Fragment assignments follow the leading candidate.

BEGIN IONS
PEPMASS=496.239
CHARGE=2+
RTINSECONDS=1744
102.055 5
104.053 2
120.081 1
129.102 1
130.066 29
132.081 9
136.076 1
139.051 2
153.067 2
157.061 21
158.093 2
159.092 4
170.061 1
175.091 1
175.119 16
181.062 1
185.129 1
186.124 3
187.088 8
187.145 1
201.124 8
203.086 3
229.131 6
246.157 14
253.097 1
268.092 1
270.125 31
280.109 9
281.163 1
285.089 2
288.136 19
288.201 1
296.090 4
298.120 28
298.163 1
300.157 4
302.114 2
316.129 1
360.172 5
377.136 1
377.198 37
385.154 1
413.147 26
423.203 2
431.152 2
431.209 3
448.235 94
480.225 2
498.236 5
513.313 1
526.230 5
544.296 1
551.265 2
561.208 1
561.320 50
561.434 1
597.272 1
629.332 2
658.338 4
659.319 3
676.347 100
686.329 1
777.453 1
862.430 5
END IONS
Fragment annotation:
175.119,y1
246.157,y2
377.198,y3
448.235,y4
561.320,y5
281.163,y5++
676.347,y6
862.430,y7
316.129,b2
158.093,y1-NH3
229.131,y2-NH3
360.172,y3-NH3
431.209,y4-NH3
544.296,y5-NH3
658.338,y6-H2O
659.319,y6-NH3
423.203,y7-NH3++
298.120,b2-H2O
413.147,b3-H2O
526.230,b4-H2O
597.272,b5-H2O
102.055,a1
288.136,a2
175.091,AM-CO internal
185.129,LA internal
203.086,AM internal
300.157,DLA internal
302.114,WD internal
104.053,imm(M)
159.092,imm(W)
Matches:
1. EWDLAMAR [99%]
Chemical formula: C43H66N12O13S; Bond coverage: 7 of 7

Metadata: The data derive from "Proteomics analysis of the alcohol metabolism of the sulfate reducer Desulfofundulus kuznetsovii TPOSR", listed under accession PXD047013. The sample derives from Desulfofundulus sp. TPOSR. Cell pellets sonicated in Tris-HCl, reduced (DTT), denatured (urea), alkylated (acrylamide), protein aggregation capture on magnetic beads, trypsin digestion, C8 cleanup; nanoLC C18 50 min gradient, Orbitrap Exploris 480 MS/MS, label-free quantification. Experimental condition: strain: TPOSR (DSM 110707); genome: GCF_011393055.1; material: cells; treatment: lactate (20 mM) as electron donor; time: mid-exponential phase. The enzyme used for digestion was trypsin. Acquisition details: instrument Orbitrap Exploris 480, fragmentation HCD.